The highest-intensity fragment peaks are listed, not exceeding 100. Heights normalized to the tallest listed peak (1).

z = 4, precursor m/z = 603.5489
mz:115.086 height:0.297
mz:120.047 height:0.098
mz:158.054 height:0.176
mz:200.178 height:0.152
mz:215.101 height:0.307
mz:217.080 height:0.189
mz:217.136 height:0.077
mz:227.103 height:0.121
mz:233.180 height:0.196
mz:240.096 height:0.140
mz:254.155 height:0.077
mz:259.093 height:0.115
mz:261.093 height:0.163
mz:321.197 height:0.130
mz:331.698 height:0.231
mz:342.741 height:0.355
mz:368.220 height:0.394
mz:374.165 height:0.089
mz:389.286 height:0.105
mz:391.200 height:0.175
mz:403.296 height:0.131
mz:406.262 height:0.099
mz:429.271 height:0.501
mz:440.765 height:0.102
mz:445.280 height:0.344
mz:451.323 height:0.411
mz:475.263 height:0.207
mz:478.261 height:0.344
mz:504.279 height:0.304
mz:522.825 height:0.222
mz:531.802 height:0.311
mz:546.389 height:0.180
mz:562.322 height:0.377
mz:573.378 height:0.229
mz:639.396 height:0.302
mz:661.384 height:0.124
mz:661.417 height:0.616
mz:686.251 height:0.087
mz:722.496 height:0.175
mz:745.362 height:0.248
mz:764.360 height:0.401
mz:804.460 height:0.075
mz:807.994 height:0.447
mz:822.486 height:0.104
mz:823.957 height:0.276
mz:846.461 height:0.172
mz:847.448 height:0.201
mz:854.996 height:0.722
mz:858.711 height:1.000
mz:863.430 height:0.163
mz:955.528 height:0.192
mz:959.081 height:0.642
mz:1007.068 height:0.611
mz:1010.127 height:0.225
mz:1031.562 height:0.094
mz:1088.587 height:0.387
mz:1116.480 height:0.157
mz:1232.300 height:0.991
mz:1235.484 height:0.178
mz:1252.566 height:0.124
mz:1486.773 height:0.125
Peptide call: [+304.2071]-EQVDAALGAEEMVEMLTDR, 99%
Mods: a TMTpro tag on the N-terminus
Molecular formula: C94[13C]7H168N24[15N]2O37S2
Monoisotopic mass: 2410.1681 Da
Precursor mass error: -0.7 ppm
Share of listed intensity explained: 16%
Bonds covered: 10 of 18
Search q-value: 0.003
From protein: Dynactin subunit 1 (DCTN1, Q14203)
Residues: 428-446
Taxon: Homo sapiens
Peak assignments:
y3	391.200
y4	504.279
y6	764.360
y7	863.430
y10	1252.566
b2	562.322
b3	661.384
b5	847.448
b7	1031.562
b8	1088.587
y3-17	374.165
a1	406.262

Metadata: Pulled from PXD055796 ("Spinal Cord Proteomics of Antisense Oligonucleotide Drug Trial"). In terms of species, the sample is from Homo sapiens. Experimental condition: run type: fraction series; material: spinal cord tissue; extract: high-pH reversed-phase peptide fraction; fraction: 43. Protease: trypsin. Instrument and fragmentation method: Orbitrap Astral, HCD.